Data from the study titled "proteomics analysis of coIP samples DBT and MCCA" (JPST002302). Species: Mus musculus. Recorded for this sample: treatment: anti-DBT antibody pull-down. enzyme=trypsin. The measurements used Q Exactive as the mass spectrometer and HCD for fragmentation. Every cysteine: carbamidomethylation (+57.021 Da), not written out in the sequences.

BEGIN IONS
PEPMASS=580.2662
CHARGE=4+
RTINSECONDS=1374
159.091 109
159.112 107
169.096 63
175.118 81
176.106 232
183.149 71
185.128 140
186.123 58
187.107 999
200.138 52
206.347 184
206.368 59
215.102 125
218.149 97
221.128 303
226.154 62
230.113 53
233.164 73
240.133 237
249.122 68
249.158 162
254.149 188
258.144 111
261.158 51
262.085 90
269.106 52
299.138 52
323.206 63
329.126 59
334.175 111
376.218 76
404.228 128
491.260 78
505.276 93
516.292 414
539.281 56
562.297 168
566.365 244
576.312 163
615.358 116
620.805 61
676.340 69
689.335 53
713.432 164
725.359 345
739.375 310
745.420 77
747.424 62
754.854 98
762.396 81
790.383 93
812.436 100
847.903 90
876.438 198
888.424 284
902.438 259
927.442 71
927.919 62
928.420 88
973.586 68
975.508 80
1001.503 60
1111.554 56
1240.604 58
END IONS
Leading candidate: NVFSCSVM(ox)HEALHNHYTQK 90%
Formula: C99H148N30O31S2 | Observed mass: 2317.036 Da | Peptide ends: one end was not made by the enzyme
Identified fragments: 376.218: y3, 539.281: y4, 676.340: y5, 790.383: y6, 927.442: y7, 1111.554: y9, 1240.604: y10, 620.805: y10²⁺, 689.335: y11²⁺, 258.144: y2-NH3, 186.123: a2